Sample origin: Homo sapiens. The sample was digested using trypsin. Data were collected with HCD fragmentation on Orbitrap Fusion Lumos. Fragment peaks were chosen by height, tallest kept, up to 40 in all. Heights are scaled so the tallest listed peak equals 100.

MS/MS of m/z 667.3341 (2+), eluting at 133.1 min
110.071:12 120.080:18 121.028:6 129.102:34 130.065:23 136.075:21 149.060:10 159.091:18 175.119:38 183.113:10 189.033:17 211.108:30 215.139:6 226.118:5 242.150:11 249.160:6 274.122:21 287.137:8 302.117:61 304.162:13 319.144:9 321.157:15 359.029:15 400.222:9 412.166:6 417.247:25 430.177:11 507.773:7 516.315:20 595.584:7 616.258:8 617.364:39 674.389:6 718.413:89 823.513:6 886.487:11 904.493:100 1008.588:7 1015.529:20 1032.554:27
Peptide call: (+27.99)-C(+57.02)LQWTTVIER
Reliability: fairly confident, 90%
Elemental formula: C58H92N16O18S
Explained intensity: 69%
Bonds covered: 9 of 9
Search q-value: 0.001
Precursor neutral mass: 1332.654 Da
Residues the ladder does not order: none
Matched peaks: 159.09: W immonium | 175.12: y1 | 189.03: b1 | 242.15: int(LQ) | 274.12: a2 | 287.14: y2-NH3 | 302.12: b2 | 304.16: y2 | 400.22: y3-NH3 | 412.17: b3-H2O | 417.25: y3 | 430.18: b3 | 507.77: y8-H2O++ | 516.32: y4 | 616.26: b4 | 617.36: y5 | 718.41: y6 | 886.49: y7-H2O | 904.49: y7 | 1015.53: y8-NH3 | 1032.55: y8